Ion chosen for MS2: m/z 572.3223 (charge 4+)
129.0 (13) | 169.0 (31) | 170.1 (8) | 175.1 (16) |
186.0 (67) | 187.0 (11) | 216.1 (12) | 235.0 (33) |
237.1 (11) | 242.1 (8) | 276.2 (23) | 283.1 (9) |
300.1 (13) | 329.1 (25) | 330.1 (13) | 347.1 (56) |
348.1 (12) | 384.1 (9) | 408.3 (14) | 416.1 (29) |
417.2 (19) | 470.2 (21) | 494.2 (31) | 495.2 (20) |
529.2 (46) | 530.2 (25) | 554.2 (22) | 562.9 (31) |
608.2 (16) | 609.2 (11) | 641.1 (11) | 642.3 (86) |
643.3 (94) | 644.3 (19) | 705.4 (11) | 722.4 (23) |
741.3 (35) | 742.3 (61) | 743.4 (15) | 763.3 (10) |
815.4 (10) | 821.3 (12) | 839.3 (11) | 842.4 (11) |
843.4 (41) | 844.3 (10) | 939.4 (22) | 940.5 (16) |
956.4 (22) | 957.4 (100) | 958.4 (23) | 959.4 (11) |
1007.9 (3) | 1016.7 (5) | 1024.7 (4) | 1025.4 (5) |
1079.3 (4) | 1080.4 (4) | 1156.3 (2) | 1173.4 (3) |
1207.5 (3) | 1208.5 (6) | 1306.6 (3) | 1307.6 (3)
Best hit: SVITEKEGVIGNTVSENIRLK
Estimated confidence: confident
Chemical formula: C98H172N28O34
Theoretical neutral mass: 2285.2591 Da
Mass error: +0.4 ppm
Bond coverage: 8 of 20
Precursor neutral mass: 2285.260 Da
Labelled peaks: 129.0 [y1-H2O], 169.0 [b2-H2O], 242.1 [y2-H2O], 300.1 [b3], 416.1 [y3], 529.2 [y4], 643.3 [y5], 644.3 [y5+i], 705.4 [b14-H2O^2], 722.4 [y13^2], 741.3 [y14-H2O^2], 815.4 [y15^2], 842.4 [y7-NH3], 958.4 [y8], 959.4 [y8+i], 1173.4 [y10]

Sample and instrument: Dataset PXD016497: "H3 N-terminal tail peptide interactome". Taxon: Xenopus laevis. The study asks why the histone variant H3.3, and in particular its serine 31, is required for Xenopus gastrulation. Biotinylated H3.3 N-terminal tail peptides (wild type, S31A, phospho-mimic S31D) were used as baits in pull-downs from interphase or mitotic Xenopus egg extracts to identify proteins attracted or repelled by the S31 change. Conditions of this sample: material: egg extract; extract: biotinylated H3.3 N-terminal tail peptide pull-down, streptavidin beads. The sample was digested using trypsin. Instrument: Orbitrap Fusion, HCD. Fragment m/z values are accurate only to about 0.5.